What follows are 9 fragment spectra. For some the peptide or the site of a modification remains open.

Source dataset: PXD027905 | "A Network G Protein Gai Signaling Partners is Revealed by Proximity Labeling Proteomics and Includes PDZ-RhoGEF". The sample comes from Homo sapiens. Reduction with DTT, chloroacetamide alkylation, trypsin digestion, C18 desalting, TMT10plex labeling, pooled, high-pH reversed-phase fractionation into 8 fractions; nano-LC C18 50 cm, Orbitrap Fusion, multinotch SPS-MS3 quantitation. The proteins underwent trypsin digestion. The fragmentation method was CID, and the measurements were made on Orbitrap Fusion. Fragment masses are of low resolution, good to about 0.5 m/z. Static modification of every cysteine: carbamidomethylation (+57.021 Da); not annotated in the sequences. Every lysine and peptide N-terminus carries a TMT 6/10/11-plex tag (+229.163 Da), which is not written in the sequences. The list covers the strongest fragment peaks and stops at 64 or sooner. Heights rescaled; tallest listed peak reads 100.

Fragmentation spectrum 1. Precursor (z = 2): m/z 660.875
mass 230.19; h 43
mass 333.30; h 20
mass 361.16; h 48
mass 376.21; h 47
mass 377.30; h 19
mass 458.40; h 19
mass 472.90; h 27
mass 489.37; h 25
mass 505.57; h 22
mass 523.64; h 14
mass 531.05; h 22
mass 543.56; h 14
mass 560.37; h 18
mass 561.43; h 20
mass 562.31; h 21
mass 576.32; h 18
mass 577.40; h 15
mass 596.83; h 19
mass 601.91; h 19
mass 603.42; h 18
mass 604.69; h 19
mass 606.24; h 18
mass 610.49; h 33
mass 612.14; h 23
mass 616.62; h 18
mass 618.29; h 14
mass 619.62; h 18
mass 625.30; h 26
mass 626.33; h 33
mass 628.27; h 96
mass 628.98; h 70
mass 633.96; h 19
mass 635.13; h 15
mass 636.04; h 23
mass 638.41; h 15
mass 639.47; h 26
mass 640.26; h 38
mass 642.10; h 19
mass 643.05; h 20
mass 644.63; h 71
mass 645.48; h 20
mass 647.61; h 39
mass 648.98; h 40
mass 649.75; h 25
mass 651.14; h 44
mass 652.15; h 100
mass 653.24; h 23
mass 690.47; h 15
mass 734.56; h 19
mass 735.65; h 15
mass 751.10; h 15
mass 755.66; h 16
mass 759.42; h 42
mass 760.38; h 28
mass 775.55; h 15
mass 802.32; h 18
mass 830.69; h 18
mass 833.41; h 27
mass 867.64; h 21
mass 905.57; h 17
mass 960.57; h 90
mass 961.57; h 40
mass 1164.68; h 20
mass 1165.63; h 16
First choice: not identified
Measured neutral mass: 1319.735 Da

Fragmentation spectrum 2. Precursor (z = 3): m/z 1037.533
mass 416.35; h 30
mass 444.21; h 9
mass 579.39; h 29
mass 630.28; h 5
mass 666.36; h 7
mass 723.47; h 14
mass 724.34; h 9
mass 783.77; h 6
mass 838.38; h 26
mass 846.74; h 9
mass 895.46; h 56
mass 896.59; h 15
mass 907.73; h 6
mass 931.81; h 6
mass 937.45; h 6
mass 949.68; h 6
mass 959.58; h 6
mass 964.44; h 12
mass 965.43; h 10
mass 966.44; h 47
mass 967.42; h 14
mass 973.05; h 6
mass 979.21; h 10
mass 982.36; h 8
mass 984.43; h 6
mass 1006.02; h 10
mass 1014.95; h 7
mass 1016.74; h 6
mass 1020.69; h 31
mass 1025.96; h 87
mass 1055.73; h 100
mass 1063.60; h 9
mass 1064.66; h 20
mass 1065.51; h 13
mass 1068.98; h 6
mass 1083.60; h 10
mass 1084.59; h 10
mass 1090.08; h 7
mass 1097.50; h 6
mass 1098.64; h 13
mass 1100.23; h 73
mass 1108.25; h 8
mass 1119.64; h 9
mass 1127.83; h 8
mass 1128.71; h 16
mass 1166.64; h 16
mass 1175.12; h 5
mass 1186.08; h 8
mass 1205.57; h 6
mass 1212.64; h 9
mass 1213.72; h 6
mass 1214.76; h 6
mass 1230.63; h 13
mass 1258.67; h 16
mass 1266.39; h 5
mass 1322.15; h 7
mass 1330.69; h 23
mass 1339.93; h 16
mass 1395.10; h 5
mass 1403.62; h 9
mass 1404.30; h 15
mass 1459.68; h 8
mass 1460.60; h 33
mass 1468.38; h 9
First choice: not identified
Measured neutral mass: 3109.577 Da

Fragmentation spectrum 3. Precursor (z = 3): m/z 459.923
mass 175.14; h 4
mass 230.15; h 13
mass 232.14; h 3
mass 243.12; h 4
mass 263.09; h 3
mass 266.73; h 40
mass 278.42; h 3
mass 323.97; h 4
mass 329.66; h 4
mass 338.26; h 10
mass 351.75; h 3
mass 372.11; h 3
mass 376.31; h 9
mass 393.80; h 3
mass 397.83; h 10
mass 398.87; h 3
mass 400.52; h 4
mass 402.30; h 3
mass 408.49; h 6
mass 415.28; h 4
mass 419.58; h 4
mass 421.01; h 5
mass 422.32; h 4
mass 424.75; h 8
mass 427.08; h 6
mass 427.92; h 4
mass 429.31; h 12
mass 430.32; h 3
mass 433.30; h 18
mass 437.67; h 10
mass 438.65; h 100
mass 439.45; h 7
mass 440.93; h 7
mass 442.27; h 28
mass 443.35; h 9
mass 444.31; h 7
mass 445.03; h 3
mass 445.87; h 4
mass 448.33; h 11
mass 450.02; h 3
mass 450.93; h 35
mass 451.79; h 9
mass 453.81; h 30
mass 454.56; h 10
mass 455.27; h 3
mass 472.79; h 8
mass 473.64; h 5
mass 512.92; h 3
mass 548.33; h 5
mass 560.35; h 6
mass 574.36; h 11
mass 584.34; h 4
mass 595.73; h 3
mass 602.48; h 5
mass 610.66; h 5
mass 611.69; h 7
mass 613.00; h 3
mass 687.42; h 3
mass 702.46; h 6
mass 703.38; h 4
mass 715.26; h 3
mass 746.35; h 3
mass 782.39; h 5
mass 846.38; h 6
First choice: no peptide assigned
Measured neutral mass: 1376.747 Da

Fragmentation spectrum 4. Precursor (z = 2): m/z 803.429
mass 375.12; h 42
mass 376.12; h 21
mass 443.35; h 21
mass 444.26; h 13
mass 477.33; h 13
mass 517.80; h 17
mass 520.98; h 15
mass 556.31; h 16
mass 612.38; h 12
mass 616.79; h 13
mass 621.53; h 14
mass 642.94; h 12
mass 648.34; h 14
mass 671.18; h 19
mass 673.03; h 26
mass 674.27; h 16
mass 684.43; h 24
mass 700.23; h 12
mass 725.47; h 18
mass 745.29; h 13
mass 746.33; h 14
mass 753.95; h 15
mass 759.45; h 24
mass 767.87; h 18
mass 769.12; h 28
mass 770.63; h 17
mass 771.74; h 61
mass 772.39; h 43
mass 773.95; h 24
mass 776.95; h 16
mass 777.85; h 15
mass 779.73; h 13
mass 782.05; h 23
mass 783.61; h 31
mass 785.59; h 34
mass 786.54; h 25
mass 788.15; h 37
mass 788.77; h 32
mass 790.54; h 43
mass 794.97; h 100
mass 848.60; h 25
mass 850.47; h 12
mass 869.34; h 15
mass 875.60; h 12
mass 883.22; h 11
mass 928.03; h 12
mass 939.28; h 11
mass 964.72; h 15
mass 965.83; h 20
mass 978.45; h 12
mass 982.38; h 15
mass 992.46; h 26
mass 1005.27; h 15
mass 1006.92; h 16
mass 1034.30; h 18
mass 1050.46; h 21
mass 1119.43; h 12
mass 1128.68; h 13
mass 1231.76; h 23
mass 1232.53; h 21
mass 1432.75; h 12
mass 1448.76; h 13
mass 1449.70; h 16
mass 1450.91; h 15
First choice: unassigned
Measured neutral mass: 1604.843 Da

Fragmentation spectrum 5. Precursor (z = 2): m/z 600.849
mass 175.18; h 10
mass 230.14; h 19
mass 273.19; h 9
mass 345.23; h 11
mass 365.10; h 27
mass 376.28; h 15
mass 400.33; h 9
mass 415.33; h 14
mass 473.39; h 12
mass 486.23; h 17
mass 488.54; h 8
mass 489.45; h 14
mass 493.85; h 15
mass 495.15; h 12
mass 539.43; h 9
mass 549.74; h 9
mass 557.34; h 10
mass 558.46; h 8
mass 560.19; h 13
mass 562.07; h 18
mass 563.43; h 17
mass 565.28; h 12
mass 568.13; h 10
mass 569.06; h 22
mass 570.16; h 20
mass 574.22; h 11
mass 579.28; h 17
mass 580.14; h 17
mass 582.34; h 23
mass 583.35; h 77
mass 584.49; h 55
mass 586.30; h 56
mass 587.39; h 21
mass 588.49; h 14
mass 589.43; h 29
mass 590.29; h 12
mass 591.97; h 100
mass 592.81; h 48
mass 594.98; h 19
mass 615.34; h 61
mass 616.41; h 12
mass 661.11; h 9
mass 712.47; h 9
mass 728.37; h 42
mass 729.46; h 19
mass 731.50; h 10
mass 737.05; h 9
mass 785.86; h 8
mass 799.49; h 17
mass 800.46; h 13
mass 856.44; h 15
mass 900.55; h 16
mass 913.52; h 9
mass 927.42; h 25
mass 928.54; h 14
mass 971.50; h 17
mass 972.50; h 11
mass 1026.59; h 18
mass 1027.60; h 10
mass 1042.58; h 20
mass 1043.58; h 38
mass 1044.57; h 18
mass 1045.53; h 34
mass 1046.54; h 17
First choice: ANAEIAQVR (confidence 95%)
Chemical formula: C48[13C]4H90N15[15N]O16 | Share of listed intensity explained: 35% | Backbone bonds with an ion: 8 of 8 | Measured neutral mass: 1199.683 Da
Ions assigned:
| m/z | ion |
|---|---|
| 591.97 | parent-H2O²⁺ |
| 615.34 | b4 |
| 586.30 | y5 |
| 728.37 | b5 |
| 927.42 | b7 |
| 587.39 | y5 isotope |
| 729.46 | b5 isotope |
| 1026.59 | b8 |
| 486.23 | b3 |
| 799.49 | b6 |
| 900.55 | y8 |
| 928.54 | b7 isotope |
| 415.33 | b2 |
| 616.41 | b4 isotope |
| 1027.60 | b8 isotope |
| 175.18 | y1 |
| 273.19 | a1 |

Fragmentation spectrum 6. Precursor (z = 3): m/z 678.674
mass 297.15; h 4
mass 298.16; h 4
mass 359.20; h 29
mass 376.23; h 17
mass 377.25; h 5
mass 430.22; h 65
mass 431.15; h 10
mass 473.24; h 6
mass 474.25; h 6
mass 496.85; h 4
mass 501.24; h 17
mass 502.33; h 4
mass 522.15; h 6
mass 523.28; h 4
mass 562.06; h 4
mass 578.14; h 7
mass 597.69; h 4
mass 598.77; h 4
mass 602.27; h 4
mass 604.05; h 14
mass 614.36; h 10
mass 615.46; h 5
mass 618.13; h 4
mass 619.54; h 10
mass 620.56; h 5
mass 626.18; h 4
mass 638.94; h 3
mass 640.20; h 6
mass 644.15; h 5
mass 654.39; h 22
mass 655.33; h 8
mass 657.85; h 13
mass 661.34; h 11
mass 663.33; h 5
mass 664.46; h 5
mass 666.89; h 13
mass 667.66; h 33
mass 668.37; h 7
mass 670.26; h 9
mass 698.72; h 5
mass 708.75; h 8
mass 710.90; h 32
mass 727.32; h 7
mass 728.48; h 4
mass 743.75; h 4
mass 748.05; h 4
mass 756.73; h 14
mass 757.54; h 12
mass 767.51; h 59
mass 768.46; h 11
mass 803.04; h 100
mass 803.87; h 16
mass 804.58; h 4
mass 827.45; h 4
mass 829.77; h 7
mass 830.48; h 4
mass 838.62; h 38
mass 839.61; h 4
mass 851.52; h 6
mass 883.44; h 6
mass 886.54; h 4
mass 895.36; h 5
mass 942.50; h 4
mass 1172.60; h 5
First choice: DSECQTEDILIAAPSR (confidence 90%)
Chemical formula: C81[13C]4H141N22[15N]O32S | Share of listed intensity explained: 55% | Backbone bonds with an ion: 7 of 15 | Measured neutral mass: 2033.000 Da
Ions assigned:
| m/z | ion |
|---|---|
| 803.04 | b12²⁺ |
| 430.22 | y4 |
| 767.51 | b11²⁺ |
| 838.62 | b13²⁺ |
| 710.90 | b10²⁺ |
| 359.20 | y3 |
| 654.39 | b9²⁺ |
| 501.24 | y5 |
| 657.85 | y12²⁺ |
| 614.36 | y6 |
| 431.15 | y4 isotope |
| 727.32 | y7 |
| 615.46 | y6 isotope |
| 502.33 | y5 isotope |
| 597.69 | b8²⁺ |
| 728.48 | y7 isotope |

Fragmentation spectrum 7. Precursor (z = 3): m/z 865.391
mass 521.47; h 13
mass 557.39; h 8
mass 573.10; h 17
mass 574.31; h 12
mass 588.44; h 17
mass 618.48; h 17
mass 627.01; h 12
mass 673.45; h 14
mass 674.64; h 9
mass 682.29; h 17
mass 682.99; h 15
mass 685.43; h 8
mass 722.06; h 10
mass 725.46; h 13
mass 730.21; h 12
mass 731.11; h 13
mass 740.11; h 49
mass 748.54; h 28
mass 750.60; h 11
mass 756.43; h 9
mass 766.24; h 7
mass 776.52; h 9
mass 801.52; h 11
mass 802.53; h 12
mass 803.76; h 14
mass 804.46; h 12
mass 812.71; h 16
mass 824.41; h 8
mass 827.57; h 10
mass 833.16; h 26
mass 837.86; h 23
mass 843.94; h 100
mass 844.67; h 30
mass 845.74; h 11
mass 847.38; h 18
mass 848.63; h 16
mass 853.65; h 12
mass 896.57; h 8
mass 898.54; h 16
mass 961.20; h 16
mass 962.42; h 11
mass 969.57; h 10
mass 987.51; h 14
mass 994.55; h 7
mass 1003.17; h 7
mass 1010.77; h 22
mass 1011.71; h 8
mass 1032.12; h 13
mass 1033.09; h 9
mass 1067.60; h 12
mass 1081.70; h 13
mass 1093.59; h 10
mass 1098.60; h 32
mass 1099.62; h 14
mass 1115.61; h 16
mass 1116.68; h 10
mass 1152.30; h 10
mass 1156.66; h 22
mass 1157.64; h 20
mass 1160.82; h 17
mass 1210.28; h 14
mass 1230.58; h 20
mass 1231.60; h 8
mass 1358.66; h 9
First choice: unassigned
Measured neutral mass: 2593.151 Da

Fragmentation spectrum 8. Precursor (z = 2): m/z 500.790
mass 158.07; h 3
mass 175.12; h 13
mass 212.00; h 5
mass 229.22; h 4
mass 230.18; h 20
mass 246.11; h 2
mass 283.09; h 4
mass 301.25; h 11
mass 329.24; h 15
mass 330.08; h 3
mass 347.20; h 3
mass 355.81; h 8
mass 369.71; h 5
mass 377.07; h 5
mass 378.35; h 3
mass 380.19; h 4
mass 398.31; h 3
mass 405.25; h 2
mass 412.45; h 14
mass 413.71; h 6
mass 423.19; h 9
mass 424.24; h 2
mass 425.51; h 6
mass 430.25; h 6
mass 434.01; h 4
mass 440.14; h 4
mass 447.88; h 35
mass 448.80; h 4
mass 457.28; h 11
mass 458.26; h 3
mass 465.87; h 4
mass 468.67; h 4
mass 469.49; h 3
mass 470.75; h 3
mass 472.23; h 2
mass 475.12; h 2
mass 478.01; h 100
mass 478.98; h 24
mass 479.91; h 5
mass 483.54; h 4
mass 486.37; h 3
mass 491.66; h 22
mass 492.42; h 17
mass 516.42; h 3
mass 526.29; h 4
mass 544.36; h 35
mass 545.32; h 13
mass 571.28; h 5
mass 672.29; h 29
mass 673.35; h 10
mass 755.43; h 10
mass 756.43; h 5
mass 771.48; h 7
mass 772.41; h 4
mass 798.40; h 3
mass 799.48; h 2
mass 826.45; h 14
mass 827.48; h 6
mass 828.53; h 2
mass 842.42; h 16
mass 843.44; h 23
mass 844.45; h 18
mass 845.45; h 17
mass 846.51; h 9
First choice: VTNPNAR (confidence 60%)
Measured neutral mass: 999.565 Da
Ions assigned:
| m/z | ion |
|---|---|
| 544.36 | b3 |
| 672.29 | y6 |
| 491.66 | parent-H2O²⁺ |
| 329.24 | b1 |
| 826.45 | b6 |
| 175.12 | y1 |
| 545.32 | b3 isotope |
| 301.25 | a1 |
| 457.28 | y4 |
| 673.35 | y6 isotope |
| 755.43 | b5 |
| 430.25 | b2 |
| 827.48 | b6 isotope |
| 571.28 | y5 |
| 756.43 | b5 isotope |
| 526.29 | b3-H2O |
| 158.07 | y1-NH3 |
| 516.42 | a3 |
| 458.26 | y4 isotope |
| 246.11 | y2 |

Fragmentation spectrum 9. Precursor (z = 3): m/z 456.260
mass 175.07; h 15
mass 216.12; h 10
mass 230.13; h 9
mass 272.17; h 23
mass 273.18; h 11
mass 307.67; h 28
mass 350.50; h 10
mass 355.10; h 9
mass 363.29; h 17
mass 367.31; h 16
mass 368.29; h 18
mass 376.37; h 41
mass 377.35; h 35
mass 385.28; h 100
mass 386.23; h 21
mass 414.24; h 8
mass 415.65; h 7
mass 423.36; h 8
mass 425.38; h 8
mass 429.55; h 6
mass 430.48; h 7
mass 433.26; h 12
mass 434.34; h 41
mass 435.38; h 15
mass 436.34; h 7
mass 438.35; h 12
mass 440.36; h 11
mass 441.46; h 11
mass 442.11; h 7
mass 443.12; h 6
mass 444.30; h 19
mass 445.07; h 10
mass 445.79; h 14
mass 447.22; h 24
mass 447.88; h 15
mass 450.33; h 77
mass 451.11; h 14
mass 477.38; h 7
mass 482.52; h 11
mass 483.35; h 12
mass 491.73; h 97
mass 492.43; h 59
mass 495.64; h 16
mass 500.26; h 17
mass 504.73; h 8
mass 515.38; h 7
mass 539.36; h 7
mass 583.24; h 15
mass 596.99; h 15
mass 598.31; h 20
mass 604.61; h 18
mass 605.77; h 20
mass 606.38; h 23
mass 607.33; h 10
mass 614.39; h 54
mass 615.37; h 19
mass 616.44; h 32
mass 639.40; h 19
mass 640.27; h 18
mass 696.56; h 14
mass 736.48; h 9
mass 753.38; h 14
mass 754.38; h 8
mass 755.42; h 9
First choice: ERPPGTDIPR (confidence 95%)
Chemical formula: C56[13C]4H100N17[15N]O18 | Share of listed intensity explained: 35% | Backbone bonds with an ion: 7 of 9 | Measured neutral mass: 1365.758 Da
Ions assigned:
| m/z | ion |
|---|---|
| 385.28 | y3 |
| 491.73 | b7²⁺ |
| 450.33 | parent-H2O³⁺ |
| 434.34 | b6²⁺ |
| 272.17 | y2 |
| 386.23 | y3 isotope |
| 500.26 | y4 |
| 175.07 | y1 |
| 596.99 | b9²⁺ |
| 755.42 | y7 |
| 504.73 | y9²⁺ |
| 515.38 | b2 |
| 539.36 | b8-H2O²⁺ |